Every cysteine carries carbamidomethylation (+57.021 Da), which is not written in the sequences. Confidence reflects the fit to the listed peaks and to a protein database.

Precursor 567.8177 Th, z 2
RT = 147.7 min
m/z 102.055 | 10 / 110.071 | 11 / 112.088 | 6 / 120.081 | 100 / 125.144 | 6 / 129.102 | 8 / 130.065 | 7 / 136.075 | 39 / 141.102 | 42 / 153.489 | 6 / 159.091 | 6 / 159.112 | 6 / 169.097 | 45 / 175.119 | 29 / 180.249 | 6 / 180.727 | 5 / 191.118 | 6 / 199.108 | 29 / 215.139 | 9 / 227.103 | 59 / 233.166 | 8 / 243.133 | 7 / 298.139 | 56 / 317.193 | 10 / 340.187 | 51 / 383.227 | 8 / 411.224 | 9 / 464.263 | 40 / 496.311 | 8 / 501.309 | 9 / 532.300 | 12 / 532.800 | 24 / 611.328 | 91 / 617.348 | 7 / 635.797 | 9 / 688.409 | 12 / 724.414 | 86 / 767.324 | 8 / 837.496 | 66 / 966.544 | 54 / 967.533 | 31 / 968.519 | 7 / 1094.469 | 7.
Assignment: APEEVHALLR
Probability: 0.90
Modifications: none
Chemical formula: C50H83N15O15
Calculated mass: 1133.6193 Da
Share of listed intensity explained: 32%
Precursor neutral mass: 1133.621 Da
Order taken from the database: E4-L9
Ion assignments: 175.12: y1 | 837.50: y7 | 966.54: y8 | 532.30: y9++ | 169.10: b2 | 298.14: b3 | 141.10: a2 | 102.06: imm E | 110.07: imm H | 112.09: imm R-NH3

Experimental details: The specimen is from Macaca mulatta. Sample conditions: material: cerebrospinal fluid. Digested with trypsin. Measured on Q Exactive (HCD).